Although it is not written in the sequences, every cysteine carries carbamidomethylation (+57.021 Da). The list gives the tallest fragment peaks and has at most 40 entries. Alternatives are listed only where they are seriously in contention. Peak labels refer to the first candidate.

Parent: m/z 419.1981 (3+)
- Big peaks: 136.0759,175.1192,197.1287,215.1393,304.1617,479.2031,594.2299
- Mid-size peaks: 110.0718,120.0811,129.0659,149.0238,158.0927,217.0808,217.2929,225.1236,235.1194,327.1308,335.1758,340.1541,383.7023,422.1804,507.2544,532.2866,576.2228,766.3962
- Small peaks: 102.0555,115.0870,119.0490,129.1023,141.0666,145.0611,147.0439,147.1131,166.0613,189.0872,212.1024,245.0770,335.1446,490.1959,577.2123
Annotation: 136.0759: immonium Y, 175.1192: y(1), 327.1308: internal PND, 383.7023: y(6)^2, 532.2866: y(4), 766.3962: y(6), 335.1758: y(5)^2, 110.0718: immonium H, 158.0927: y(1)-NH3, 490.1959: b(4)
Sequence: YPNDPHQQTR 90%
Molecular formula: C53H78N18O18 | Theoretical neutral mass: 1254.5741 Da | Precursor mass error: -1.3 ppm | Explained intensity: 29% | Bond coverage: 4 of 9 | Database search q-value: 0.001 | Observed mass: 1254.572 Da

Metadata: The peptides result from digestion with trypsin. The technique used to fragment the peptides was HCD.